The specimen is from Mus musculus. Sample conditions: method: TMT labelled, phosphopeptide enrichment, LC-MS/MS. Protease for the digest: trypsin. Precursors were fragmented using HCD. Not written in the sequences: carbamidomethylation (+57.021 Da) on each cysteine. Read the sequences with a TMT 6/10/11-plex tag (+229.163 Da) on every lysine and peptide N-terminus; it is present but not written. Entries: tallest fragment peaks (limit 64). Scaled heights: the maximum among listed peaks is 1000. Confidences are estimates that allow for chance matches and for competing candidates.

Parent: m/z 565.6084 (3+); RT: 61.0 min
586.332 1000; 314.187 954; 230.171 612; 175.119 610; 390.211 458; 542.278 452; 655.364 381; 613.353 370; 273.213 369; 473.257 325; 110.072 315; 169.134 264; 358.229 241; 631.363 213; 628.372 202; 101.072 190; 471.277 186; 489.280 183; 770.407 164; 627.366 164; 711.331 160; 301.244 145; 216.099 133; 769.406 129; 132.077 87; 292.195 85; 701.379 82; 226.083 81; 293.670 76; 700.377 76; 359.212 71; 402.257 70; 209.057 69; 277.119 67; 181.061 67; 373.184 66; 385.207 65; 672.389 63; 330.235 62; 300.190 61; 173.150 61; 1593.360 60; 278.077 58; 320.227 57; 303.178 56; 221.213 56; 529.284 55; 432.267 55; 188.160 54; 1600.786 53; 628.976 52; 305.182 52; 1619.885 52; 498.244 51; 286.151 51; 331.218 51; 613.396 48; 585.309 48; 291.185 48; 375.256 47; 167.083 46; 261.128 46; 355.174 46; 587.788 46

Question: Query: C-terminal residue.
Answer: R, arginine.

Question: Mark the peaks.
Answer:
* 175.12 = y1+ +R
* 303.18 = y2+ +Q
* 390.21 = y3+ +S
* 489.28 = y4+ +V
* 586.33 = y5+ +P
* 293.67 = y5++
* 700.38 = y6+ +N
* 358.23 = b1+ +Q
* 473.26 = b2+ +D
* 286.15 = y2-NH3+
* 373.18 = y3-NH3+
* 542.28 = b3-H3PO4+
* 655.36 = b4-H3PO4+
* 769.41 = b5-H3PO4+
* 330.24 = a1+
* 101.07 = Imm-Q
* 230.17 = tag ion

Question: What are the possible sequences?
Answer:
  QDS[Phospho]LNQNPVSQR (99%)

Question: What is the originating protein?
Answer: Glutamate receptor ionotropic, NMDA 2A (Grin2a, P35436), residues 1023 to 1034.

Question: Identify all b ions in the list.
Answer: b1 and b2.